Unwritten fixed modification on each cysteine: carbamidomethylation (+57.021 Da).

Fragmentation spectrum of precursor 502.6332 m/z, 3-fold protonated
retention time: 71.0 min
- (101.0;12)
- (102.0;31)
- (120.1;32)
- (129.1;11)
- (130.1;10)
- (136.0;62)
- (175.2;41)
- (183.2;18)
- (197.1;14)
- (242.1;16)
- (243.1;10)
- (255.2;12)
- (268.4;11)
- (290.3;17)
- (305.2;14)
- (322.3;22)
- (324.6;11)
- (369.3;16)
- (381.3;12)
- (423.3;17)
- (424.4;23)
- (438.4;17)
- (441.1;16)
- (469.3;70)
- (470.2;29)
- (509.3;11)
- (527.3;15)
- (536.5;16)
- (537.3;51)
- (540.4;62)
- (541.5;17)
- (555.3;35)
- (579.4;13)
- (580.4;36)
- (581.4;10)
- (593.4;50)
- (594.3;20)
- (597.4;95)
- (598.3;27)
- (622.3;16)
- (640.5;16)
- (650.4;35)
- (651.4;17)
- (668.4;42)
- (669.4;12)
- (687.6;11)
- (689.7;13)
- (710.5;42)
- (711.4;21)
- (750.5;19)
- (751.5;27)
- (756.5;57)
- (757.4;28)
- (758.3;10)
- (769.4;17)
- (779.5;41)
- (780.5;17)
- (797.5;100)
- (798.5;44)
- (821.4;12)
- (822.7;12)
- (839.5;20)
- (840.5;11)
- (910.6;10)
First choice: KVVNVPIYGLTFR (prob. 99%)
Modifications: none; Calculated mass: 1504.8766 Da; Matched intensity: 28%; Organism: Toxoplasma gondii; Measured neutral mass: 1504.878 Da
Ion assignments:
* 175.2 = y1
* 322.3 = y2
* 423.3 = y3
* 536.5 = y4
* 593.4 = y5
* 756.5 = y6
* 689.7 = y12(2+)
* 540.4 = b5
* 750.5 = b7
* 120.1 = imm. F
* 136.0 = imm. Y
* 541.5 = b5 iso1
* 594.3 = y5 iso1
* 757.4 = y6 iso1

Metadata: The origin of the sample is Toxoplasma gondii. The peptides come from proteins digested with trypsin. The experiment used Orbitrap Eclipse as its mass spectrometer. Fragment masses are of low resolution, good to about 0.5 m/z.